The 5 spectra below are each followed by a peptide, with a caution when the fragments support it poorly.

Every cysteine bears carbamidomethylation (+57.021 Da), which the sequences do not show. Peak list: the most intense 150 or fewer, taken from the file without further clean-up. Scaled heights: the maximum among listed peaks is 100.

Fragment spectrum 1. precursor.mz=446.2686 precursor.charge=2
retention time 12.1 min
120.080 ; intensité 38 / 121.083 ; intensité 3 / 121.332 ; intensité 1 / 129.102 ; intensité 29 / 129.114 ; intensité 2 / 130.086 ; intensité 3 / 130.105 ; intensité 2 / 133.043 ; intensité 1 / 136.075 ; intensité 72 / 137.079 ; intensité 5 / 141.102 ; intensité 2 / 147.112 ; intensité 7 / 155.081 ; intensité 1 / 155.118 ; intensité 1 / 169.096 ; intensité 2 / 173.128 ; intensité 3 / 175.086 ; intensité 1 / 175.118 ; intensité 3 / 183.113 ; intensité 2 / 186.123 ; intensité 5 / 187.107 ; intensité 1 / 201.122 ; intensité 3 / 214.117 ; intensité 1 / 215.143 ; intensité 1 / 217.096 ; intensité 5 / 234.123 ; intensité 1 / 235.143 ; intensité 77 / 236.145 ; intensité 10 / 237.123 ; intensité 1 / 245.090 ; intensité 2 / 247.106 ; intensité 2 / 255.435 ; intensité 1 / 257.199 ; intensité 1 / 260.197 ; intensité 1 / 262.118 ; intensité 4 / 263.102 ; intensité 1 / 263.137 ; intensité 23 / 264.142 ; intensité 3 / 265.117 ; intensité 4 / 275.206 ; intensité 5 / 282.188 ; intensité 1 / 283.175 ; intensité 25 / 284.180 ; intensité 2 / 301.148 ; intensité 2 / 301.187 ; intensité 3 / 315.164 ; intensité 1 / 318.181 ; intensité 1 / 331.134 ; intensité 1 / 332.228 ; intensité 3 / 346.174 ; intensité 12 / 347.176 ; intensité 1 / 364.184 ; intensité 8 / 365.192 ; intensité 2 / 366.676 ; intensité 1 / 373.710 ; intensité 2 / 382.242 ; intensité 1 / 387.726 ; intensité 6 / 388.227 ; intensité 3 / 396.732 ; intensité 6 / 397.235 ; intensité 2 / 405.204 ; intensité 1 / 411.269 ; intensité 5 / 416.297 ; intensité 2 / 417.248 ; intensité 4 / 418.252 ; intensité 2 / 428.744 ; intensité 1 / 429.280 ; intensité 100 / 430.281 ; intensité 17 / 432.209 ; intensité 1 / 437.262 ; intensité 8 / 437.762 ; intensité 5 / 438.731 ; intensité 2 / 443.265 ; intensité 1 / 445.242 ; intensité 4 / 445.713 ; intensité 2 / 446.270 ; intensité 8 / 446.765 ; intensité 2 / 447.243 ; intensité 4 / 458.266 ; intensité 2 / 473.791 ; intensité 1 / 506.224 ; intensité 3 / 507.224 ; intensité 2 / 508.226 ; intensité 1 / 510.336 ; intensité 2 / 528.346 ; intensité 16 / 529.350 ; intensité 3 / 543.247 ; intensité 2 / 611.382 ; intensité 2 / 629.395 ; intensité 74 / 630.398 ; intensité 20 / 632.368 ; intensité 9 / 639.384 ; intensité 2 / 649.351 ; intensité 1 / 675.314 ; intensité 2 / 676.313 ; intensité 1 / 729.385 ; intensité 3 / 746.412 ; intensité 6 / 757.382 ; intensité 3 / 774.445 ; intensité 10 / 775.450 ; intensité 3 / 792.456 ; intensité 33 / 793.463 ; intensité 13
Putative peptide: VYTVPGKK, confident
Calculated mass: 890.5226 Da
Precursor mass error: +0.1 ppm
Bond coverage: 7 of 7
Marked peaks: 129.102 = y1-H2O, 130.086 = y1-NH3, 130.105 = y1-H2O isotope, 136.075 = Imm-Y, 137.079 = Imm-Y isotope, 147.112 = y1, 155.081 = internal PG, 173.128 = internal TV-CO, 183.113 = internal TV-H2O, 186.123 = internal GK, 201.122 = internal TV, 215.143 = y4++, 235.143 = a2, 236.145 = a2 isotope, 237.123 = internal YT-CO, 247.106 = internal YT-H2O, 263.137 = b2, 264.142 = b2 isotope, 265.117 = internal YT, 275.206 = y2, 283.175 = internal PGK, 284.180 = internal PGK isotope, 332.228 = y3, 346.174 = b3-H2O, 347.176 = b3-H2O isotope, 364.184 = b3, 382.242 = internal VPGK, 387.726 = y7-H2O++, 388.227 = y7-H2O++ isotope, 396.732 = y7++, 397.235 = y7++ isotope, 411.269 = y4-H2O, 429.280 = y4, 430.281 = y4 isotope, 437.262 = precursor-H2O++, 437.762 = precursor-H2O++ isotope, 446.270 = precursor++, 528.346 = y5, 529.350 = y5 isotope, 611.382 = y6-H2O, 629.395 = y6, 630.398 = y6 isotope, 774.445 = y7-H2O, 775.450 = y7-H2O isotope, 792.456 = y7, 793.463 = y7 isotope

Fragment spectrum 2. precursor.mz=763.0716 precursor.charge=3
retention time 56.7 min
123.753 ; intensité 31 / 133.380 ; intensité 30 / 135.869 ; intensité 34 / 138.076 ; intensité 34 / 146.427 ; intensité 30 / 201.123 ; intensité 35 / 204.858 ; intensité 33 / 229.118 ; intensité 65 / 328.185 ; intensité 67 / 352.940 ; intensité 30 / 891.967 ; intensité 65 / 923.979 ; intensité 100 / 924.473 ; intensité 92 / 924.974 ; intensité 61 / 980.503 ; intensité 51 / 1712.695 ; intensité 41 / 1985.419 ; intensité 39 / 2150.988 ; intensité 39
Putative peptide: DLVIPVTMRPEVDSM[Oxidation]ASLLGK, tentative or DLVIPVTM[Oxidation]RPEVDSMASLLGK, doubtful
The doubt is over which residue is modified.
Marked peaks under the best match: 201.123 = a2, 229.118 = b2, 328.185 = b3, 923.979 = y17++, 924.473 = y17++ isotope, 924.974 = y17++ 2nd isotope, 980.503 = y18++

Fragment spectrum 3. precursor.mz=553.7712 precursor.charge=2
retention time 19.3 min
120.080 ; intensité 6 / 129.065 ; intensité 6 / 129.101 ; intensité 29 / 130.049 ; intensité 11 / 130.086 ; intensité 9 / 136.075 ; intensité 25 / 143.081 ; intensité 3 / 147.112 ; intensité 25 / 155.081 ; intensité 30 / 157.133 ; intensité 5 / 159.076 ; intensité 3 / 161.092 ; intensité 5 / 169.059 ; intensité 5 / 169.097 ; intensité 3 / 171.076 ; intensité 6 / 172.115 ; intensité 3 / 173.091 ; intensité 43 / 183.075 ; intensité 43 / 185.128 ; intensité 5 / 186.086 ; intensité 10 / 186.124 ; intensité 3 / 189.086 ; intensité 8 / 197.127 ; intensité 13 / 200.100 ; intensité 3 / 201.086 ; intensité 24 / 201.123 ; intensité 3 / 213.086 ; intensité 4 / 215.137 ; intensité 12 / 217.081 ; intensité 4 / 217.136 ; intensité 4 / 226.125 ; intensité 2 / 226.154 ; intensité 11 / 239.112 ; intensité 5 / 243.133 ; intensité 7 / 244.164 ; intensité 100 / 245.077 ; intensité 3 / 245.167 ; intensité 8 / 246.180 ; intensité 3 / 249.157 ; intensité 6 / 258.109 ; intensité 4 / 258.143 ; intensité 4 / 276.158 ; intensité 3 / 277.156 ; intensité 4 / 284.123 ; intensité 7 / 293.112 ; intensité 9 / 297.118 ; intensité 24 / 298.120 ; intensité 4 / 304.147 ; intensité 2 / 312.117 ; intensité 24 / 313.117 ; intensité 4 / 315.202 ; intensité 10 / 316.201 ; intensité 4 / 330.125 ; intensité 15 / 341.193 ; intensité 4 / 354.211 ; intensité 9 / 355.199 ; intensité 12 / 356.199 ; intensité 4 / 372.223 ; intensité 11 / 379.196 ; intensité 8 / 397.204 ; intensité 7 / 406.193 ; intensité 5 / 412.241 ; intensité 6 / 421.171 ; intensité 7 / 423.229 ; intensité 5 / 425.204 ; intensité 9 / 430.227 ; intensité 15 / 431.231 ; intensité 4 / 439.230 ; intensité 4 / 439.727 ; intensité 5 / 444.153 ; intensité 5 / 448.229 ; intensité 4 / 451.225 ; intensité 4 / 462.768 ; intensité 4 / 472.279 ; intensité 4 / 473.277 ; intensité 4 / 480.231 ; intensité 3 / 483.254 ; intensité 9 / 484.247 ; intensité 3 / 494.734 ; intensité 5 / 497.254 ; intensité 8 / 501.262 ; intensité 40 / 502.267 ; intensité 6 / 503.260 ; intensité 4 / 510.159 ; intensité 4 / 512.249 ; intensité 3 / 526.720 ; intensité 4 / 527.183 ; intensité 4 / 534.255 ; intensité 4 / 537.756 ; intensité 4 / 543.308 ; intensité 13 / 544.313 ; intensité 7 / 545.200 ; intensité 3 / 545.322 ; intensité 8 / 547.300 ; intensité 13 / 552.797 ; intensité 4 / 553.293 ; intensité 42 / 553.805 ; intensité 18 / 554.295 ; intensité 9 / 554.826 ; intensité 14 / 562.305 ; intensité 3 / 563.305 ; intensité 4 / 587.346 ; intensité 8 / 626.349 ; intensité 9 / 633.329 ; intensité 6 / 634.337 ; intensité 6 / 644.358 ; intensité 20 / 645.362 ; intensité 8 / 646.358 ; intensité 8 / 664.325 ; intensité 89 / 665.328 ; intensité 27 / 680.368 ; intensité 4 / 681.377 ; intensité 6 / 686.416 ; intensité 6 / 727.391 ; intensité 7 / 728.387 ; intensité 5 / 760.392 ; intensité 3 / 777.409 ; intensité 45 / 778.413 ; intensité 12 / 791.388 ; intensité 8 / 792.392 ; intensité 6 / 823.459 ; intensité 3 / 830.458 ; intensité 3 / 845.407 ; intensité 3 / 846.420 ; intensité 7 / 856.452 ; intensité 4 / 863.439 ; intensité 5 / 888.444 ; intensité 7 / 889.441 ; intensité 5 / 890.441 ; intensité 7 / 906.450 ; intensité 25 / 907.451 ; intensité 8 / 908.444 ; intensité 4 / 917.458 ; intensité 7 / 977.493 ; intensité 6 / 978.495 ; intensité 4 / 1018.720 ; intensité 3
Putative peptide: EAELYEQPK, confident
Calculated mass: 1105.5292 Da
Precursor mass error: -1.2 ppm
Bond coverage: 8 of 8
Marked peaks: 129.101 = y1-H2O, 130.086 = y1-NH3, 136.075 = Imm-Y, 147.112 = y1, 173.091 = a2, 183.075 = b2-H2O, 201.086 = b2, 215.137 = internal EL-CO, 226.154 = y2-H2O, 243.133 = internal EL, 244.164 = y2, 245.167 = y2 isotope, 258.109 = internal EQ, 293.112 = internal YE, 312.117 = b3-H2O, 313.117 = b3-H2O isotope, 330.125 = b3, 354.211 = y3-H2O, 355.199 = y3-NH3, 356.199 = y3-NH3 isotope, 372.223 = y3, 406.193 = internal ELY, 421.171 = internal YEQ, 425.204 = b4-H2O, 483.254 = y4-H2O, 501.262 = y4, 502.267 = y4 isotope, 534.255 = internal LYEQ, 664.325 = y5, 665.328 = y5 isotope, 760.392 = y6-NH3, 777.409 = y6, 778.413 = y6 isotope, 888.444 = y7-H2O, 889.441 = y7-H2O isotope, 906.450 = y7, 907.451 = y7 isotope, 977.493 = y8, 978.495 = y8 isotope

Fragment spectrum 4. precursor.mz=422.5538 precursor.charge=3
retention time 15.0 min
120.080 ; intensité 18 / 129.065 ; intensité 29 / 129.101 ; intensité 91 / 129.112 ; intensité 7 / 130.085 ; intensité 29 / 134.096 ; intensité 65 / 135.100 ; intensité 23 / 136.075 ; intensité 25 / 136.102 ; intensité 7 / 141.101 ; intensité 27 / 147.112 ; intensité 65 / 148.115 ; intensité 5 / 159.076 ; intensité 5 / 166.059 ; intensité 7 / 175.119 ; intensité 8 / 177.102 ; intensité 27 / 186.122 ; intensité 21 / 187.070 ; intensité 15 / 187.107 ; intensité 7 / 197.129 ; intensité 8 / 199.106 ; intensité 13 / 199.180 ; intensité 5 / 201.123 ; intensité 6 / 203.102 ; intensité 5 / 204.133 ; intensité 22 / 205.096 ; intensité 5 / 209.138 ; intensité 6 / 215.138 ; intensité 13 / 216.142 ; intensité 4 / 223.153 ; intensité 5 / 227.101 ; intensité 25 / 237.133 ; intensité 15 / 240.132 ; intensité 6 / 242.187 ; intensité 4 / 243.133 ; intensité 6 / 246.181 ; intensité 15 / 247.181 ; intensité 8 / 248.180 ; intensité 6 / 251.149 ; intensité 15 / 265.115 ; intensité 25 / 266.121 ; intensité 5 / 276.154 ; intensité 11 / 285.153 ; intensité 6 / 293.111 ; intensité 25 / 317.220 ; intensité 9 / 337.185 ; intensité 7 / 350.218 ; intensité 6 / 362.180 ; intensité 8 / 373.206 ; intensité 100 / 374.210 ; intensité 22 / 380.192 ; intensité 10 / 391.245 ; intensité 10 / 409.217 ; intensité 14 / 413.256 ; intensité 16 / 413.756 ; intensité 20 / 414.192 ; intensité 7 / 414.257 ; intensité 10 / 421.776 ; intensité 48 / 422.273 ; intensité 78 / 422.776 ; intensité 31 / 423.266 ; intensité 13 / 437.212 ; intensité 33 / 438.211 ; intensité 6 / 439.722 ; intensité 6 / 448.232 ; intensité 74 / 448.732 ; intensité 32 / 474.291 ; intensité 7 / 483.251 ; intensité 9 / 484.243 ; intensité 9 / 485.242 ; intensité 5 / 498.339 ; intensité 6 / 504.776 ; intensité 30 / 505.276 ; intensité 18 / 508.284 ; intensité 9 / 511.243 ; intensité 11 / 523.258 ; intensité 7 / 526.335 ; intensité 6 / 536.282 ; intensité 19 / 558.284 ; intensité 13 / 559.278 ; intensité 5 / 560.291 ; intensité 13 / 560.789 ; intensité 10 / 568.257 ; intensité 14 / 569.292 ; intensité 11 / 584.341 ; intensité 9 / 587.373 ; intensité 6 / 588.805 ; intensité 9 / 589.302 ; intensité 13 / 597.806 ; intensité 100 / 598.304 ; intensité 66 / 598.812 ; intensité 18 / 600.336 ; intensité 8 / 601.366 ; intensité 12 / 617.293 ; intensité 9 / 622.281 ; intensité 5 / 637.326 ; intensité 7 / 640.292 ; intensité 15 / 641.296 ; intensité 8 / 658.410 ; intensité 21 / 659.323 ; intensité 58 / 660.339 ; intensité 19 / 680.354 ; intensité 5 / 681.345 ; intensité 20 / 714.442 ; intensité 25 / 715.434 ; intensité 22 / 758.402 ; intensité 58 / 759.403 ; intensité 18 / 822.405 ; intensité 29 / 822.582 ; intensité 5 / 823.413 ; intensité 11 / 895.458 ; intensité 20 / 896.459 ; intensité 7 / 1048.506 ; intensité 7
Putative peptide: AGELHVTGQPEK, confident
Calculated mass: 1264.6412 Da
Precursor mass error: -1.3 ppm
Bond coverage: 9 of 11
Marked peaks: 129.065 = b2, 129.101 = y1-H2O, 130.085 = y1-NH3, 147.112 = y1, 148.115 = y1 isotope, 187.107 = y3++, 276.154 = y2, 350.218 = internal LHV, 362.180 = internal ELH-H2O, 373.206 = y3, 374.210 = y3 isotope, 380.192 = internal ELH, 437.212 = internal GELH, 438.211 = internal GELH isotope, 439.722 = y8-NH3++, 448.232 = y8++, 448.732 = y8++ isotope, 483.251 = y4-H2O, 484.243 = y4-NH3, 485.242 = y4-NH3 isotope, 504.776 = y9++, 505.276 = y9++ isotope, 558.284 = y5, 560.291 = y10-H2O++, 560.789 = y10-H2O++ isotope, 569.292 = y10++, 588.805 = y11-H2O++, 589.302 = b6-H2O, 597.806 = y11++, 598.304 = y11++ isotope, 758.402 = y7, 759.403 = y7 isotope, 895.458 = y8, 896.459 = y8 isotope

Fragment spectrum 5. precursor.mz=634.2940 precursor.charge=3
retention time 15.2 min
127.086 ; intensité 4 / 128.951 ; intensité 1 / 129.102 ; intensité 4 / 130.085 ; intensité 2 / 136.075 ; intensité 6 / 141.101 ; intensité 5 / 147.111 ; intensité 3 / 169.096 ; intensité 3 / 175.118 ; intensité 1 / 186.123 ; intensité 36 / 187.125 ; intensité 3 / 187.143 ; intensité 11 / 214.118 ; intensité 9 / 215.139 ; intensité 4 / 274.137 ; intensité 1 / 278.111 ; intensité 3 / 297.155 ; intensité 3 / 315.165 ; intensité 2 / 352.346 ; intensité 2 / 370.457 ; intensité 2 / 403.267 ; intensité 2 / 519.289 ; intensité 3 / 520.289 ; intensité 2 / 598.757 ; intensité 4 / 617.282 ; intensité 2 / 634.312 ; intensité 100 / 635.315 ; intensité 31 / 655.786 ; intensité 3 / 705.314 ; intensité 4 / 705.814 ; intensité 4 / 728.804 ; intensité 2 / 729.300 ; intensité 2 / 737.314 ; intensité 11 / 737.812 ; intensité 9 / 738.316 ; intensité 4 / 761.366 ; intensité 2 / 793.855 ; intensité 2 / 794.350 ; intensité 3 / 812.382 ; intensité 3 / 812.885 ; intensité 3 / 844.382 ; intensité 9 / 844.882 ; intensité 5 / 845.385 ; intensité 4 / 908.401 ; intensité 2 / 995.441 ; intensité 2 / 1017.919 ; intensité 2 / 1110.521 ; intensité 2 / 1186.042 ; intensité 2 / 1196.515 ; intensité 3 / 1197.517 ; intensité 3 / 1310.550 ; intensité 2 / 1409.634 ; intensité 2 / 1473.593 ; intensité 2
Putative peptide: NVTIYNSNSM[Oxidation]ENDQKK, confident
Calculated mass: 1899.8633 Da
Precursor mass error: -1.6 ppm
Bond coverage: 10 of 15
Marked peaks: 129.102 = y1-H2O, 130.085 = y1-NH3, 136.075 = Imm-Y, 147.111 = y1, 186.123 = a2, 187.125 = a2 isotope, 187.143 = internal TI-CO, 214.118 = b2, 215.139 = internal TI, 278.111 = internal YN, 297.155 = b3-H2O, 315.165 = b3, 403.267 = y3, 598.757 = y10++, 655.786 = y11++, 705.314 = y12-CH4SO++, 705.814 = y12-CH4SO++ isotope, 728.804 = y12-NH3++, 729.300 = y12-NH3++ isotope, 737.314 = y12++, 737.812 = y12++ isotope, 738.316 = y12++ 2nd isotope, 761.366 = y6, 793.855 = y13++, 794.350 = y13++ isotope, 812.382 = y14-CH4SO++, 812.885 = y14-CH4SO++ isotope, 844.382 = y14++, 844.882 = y14++ isotope, 845.385 = y14++ 2nd isotope, 908.401 = y7, 995.441 = y8, 1196.515 = y10, 1197.517 = y10 isotope, 1310.550 = y11, 1473.593 = y12

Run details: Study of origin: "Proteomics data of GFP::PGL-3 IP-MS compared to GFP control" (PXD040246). The sample derives from Caenorhabditis elegans. Conditions of this sample: material: embryos; treatment: heat stress (26 °C); extract: GFP-Trap immunoprecipitation. The peptides result from digestion with trypsin. Fragmentation was carried out by HCD, with Orbitrap Exploris 480 as the instrument.